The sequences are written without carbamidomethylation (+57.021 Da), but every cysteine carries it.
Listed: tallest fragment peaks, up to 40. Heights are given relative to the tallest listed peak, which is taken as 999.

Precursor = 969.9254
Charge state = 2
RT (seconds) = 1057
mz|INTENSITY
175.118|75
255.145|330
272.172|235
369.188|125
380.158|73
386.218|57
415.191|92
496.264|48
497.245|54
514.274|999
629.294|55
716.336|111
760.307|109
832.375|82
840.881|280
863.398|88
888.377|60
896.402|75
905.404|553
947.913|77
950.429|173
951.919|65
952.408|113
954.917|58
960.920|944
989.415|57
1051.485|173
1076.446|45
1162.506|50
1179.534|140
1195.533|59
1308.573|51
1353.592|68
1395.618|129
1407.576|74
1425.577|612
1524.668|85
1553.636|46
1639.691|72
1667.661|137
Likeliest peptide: EERESEQTSFSDQNPR (99%)
Modified residues: none
Molecular formula: C77H119N25O34
Theoretical neutral mass: 1937.8351 Da
Error: +0.6 ppm
Matched intensity: 91%
Backbone bonds with an ion: 15 of 15
Precursor neutral mass: 1937.836 Da
Order taken from the database: none
Assigned peaks: y4 514.274; prec-18(2+) 960.920; b12 1425.577; y15(2+) 905.404; y2-17 255.145; y14(2+) 840.881; y2 272.172; y9 1051.485; y8 950.429; y10 1179.534; b14 1667.661; y12 1395.618; y3-17 369.188; y6 716.336; b6 760.307; b3 415.191; y7 863.398; y13 1524.668; y14-17(2+) 832.375; y15-18(2+) 896.402; y1 175.118; b12-18 1407.576; b7 888.377; y3 386.218; b8 989.415; y5 629.294; y4-17 497.245; y11 1308.573; y10-17 1162.506; y4-18 496.264; b13 1553.636; b9 1076.446

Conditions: Precursors were fragmented using HCD. No biological sample was used; the peptides were synthesised.